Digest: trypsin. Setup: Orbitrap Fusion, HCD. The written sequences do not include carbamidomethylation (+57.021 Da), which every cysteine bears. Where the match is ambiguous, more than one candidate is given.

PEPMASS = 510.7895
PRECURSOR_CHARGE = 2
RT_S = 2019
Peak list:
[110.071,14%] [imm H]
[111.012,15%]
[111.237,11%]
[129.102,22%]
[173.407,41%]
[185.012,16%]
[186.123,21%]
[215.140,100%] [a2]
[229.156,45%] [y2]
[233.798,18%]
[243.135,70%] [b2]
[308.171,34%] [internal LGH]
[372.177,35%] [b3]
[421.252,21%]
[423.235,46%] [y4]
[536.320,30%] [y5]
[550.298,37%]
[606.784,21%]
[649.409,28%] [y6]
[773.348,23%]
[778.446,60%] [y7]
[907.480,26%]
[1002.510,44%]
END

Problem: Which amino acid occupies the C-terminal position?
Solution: L/I (leucine or isoleucine).

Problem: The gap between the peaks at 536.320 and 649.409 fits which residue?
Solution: That is a gap of 113.089, so it matches leucine or isoleucine (L/I) (residue mass 113.084).

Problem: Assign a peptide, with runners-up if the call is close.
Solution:
1. LEEILGHPL 99%